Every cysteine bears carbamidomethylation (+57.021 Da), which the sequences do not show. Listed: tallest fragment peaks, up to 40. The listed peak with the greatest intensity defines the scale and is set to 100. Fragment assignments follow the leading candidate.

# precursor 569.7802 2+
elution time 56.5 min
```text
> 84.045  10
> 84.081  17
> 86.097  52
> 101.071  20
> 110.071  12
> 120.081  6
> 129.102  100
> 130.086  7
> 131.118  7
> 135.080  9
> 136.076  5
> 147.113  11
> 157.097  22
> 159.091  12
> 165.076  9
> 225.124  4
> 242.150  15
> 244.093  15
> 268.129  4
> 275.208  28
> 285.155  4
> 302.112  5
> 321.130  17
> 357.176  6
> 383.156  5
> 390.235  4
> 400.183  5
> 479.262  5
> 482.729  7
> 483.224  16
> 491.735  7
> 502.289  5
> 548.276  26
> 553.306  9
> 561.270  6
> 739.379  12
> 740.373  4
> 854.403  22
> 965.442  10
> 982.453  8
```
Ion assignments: 84.05 immonium Q-NH3, 84.08 immonium K-NH3, 86.10 immonium L/I, 101.07 immonium Q, 129.10 a1, 130.09 y1-NH3, 136.08 immonium Y, 147.11 y1, 157.10 b1, 159.09 immonium W, 244.09 QD internal, 268.13 b2-NH3, 275.21 y2, 285.16 b2, 302.11 DW internal, 383.16 b3-NH3, 390.24 y3, 400.18 b3, 482.73 y7-H2O++, 483.22 y7-NH3++, 491.74 y7++, 561.27 prec-NH3++, 739.38 y5, 854.40 y6, 965.44 y7-NH3, 982.45 y7
Sequence: (carb)-IQDWYDKK
Assignment confidence: 0.99
Modified residues: carbamylation on the N-terminus | Molecular formula: C52H75N13O16 | Cleavages seen: 6 of 7 | Source protein: Keratin, type I cytoskeletal 9 (KRT9, P35527) | Protein positions: 185-192 | Taxon: Homo sapiens | Neutral mass: 1137.546 Da

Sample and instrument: The material is from Homo sapiens. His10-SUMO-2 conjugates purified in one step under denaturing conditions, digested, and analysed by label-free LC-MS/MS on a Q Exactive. Proteolysis was carried out with trypsin. Ions fragmented via HCD.